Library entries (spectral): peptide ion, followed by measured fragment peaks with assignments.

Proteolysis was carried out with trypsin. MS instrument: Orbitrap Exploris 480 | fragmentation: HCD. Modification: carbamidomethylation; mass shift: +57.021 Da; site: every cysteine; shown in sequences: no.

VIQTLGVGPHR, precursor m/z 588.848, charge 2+
101.071 [33] "imm. Q"
110.071 [54] "imm. H"
115.087 [11]
119.082 [22]
129.102 [21]
136.076 [26]
141.102 [40]
147.113 [12]
169.097 [34]
175.119 [20] "y1"
180.102 [11]
185.165 [75] "a2"
195.076 [12]
207.124 [7] "internal PH-CO"
212.103 [13] "internal QT-H2O"
213.087 [12]
213.160 [28] "b2"
226.156 [12]
230.114 [10] "internal QT"
231.124 [10]
235.119 [11] "internal PH"
241.082 [26]
242.151 [8] "internal IQ"
243.110 [10]
244.165 [61]
262.085 [19]
283.140 [13]
284.123 [20]
312.119 [73]
339.239 [7]
340.161 [9]
341.218 [18] "b3"
355.161 [8]
381.225 [11]
383.148 [11]
409.231 [10] "y3"
411.199 [9]
424.256 [15] "b4-H2O"
442.267 [13] "b4"
458.286 [13]
458.736 [18]
466.253 [42] "y4"
473.765 [32] "y9-H2O 2+"
474.260 [33] "y9-NH3 2+"
482.771 [12] "y9 2+"
558.820 [8]
565.323 [11] "y5"
622.342 [100] "y6"
672.342 [17]
719.458 [40]
735.428 [41] "y7"
817.421 [8]
819.412 [8]
836.474 [81] "y8"
882.521 [11]
885.375 [12]
885.958 [9]
886.430 [9]
916.464 [74]
917.499 [24]
927.526 [8]
946.526 [10] "y9-H2O"
947.510 [14] "y9-NH3"
964.534 [78] "y9"
Conf.: firm, 99%

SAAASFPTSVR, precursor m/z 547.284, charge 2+
101.071 [18]
102.055 [15]
110.071 [33]
118.086 [16]
120.081 [19] "imm. F"
129.066 [12]
129.102 [30]
131.081 [44] "a2"
143.081 [12]
147.113 [16]
159.076 [67] "b2"
166.061 [11]
171.112 [27]
175.119 [36] "y1"
185.092 [27]
185.164 [36]
187.143 [12]
189.123 [13]
197.128 [15]
199.107 [20]
199.180 [42]
204.134 [24]
213.159 [16]
227.175 [14]
230.113 [67] "b3"
240.097 [12]
249.089 [23]
251.149 [22]
259.075 [11]
277.084 [15]
301.151 [12] "b4"
319.161 [23]
354.728 [15]
431.766 [39]
432.267 [67]
434.184 [12]
458.308 [21]
487.785 [13]
490.743 [12]
522.311 [12]
529.272 [13]
531.319 [15]
538.282 [13] "precursor-H2O 2+"
559.319 [100] "y5"
571.391 [28]
605.300 [23]
651.328 [14]
706.388 [37] "y6"
722.363 [16]
752.371 [18]
765.475 [12]
766.483 [12]
783.410 [12]
793.419 [81] "y7"
835.447 [19]
843.417 [25]
862.525 [57]
863.530 [75]
864.461 [54] "y8"
866.408 [53]
904.382 [11]
935.490 [34] "y9"
1060.632 [14]
1061.629 [32]
Conf.: firm, 99%